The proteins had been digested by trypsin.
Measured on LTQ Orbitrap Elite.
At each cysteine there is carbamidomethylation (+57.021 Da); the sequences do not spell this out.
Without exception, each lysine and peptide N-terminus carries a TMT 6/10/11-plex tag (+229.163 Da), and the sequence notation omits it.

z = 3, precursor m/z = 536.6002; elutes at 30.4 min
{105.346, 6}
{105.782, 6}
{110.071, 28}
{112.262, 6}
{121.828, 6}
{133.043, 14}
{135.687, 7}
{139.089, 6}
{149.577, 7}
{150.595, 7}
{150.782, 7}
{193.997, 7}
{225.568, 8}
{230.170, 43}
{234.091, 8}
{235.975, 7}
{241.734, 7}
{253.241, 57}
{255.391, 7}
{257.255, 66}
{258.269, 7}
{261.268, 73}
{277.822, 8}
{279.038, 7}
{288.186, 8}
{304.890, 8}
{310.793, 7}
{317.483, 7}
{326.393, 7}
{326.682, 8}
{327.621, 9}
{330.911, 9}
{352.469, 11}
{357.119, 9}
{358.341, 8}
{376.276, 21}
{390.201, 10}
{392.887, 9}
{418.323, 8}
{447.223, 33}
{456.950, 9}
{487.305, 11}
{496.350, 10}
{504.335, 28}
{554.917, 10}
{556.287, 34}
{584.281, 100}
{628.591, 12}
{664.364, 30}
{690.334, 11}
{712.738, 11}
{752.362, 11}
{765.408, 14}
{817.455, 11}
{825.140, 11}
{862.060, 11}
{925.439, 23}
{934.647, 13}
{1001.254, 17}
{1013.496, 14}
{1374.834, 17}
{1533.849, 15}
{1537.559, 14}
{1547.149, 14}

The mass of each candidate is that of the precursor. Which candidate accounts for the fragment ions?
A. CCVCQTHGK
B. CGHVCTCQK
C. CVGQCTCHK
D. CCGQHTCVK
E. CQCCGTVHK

Answer: B
Matched b and y ions: 2 for A, 8 for B, 2 for C, 2 for D and 2 for E.

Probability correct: 0.99
Peak annotations: {"b3": 584.281, "intact tag": 230.170, "a3": 556.287, "b2": 447.223, "y3": 664.364, "immonium H": 110.071, "y2": 504.335, "y5": 925.439, "y1": 376.276, "y4": 765.408, "immonium C(cam)": 133.043, "y2-NH3": 487.305, "b1": 390.201}